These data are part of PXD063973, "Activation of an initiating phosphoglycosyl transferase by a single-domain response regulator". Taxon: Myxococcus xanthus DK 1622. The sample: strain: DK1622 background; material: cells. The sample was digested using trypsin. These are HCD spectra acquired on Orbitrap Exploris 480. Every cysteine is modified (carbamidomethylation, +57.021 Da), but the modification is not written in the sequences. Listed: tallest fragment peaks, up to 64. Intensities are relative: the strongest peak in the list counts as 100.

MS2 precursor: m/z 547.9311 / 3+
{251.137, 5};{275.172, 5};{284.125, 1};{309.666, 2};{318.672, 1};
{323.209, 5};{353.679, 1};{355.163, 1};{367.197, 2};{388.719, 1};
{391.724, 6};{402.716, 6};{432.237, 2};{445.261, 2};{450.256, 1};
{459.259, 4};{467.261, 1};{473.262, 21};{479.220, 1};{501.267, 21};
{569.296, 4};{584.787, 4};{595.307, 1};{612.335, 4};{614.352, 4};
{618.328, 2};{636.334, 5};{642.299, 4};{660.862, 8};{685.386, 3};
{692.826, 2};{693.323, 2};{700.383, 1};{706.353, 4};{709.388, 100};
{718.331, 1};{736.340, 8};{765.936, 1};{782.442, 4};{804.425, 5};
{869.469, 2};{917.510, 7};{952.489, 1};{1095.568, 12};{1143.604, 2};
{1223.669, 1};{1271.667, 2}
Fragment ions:
y5^2: 353.679
y3: 432.237
y4: 569.296
y9^2: 584.787
y10^2: 642.299
y11^2: 692.826
y11^2+i: 693.323
y5: 706.353
y12^2: 736.340
y7: 952.489
Candidates, best first:
- GLSTDSEFVHHAWR - 0.90
Calculated mass: 1640.7696 Da | Explained intensity: 11% | Bond coverage: 8 of 13 | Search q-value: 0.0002 | From protein: Alkyl hydroperoxide reductase C (ahpC, Q1DC07) | Residues: 74-87 | Specificity: one end was not made by the enzyme | Order not fixed by the main ion series: G1-L2, S6-E7, F8-V9, A12-R14